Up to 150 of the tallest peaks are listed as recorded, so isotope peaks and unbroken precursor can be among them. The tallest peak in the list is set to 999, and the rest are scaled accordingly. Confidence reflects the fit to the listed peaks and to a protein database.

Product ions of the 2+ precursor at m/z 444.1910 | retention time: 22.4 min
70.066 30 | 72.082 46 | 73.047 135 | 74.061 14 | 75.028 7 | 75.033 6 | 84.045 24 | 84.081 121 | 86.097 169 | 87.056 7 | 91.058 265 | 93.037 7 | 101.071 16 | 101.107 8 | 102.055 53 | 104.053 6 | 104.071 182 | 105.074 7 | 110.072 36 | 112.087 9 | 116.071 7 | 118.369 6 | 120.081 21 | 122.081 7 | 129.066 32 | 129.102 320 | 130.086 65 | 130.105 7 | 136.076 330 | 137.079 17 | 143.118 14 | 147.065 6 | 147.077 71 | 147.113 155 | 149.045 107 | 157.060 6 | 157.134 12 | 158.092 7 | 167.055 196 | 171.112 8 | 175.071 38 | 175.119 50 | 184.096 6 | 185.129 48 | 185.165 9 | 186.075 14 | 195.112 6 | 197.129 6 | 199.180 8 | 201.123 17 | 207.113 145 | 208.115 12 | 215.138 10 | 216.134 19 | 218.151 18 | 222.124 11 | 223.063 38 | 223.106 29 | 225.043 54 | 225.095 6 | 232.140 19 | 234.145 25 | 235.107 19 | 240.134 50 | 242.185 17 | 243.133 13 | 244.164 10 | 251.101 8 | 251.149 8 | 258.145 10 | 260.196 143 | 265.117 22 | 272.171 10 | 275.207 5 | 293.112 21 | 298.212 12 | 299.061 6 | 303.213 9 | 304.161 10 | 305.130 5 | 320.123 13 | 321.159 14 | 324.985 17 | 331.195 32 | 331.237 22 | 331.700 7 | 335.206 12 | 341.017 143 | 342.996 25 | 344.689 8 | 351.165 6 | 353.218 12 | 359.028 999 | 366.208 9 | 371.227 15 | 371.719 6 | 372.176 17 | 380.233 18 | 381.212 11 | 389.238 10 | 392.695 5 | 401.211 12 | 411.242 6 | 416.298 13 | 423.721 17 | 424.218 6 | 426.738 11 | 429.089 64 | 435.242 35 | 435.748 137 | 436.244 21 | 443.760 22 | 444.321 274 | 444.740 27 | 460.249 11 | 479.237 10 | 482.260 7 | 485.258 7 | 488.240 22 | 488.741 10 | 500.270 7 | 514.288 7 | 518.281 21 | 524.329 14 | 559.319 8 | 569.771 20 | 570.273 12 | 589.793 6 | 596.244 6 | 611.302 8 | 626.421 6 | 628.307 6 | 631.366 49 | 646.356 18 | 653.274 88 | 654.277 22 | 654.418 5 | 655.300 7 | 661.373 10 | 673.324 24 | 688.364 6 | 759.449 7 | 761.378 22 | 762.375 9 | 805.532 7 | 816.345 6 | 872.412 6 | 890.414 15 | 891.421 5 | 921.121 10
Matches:
#1 AYGGSMCAK [0.98]
Formula: C36H58N10O12S2
Theoretical neutral mass: 886.3677 Da
Precursor mass error: -0.3 ppm
Share of listed intensity explained: 23%
Bond coverage: 5 of 8
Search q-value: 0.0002
Protein: Large ribosomal subunit protein eL34 (RPL34, P49207)
Residues: 77-85
Organism: Homo sapiens
Stretches of unproven order: G3-M6
Peaks accounted for: 84.081 Imm-K-NH3, 101.107 Imm-K, 104.053 Imm-M, 129.102 y1-H2O, 130.086 y1-NH3, 130.105 y1-H2O 13C, 136.076 Imm-Y, 137.079 Imm-Y 13C, 147.113 y1, 201.123 y2-NH3, 207.113 a2, 208.115 a2 13C, 218.151 y2, 235.107 b2, 321.159 y3, 653.274 y7, 654.277 y7 13C, 816.345 y8

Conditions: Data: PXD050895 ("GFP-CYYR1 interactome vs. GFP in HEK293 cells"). The sample under study is from Homo sapiens. Sample conditions: strain: HEK293; material: cell lysate; extract: GFP-Trap affinity pull-down. The digest was prepared with trypsin. Recorded with HCD fragmentation (instrument: Q Exactive HF-X).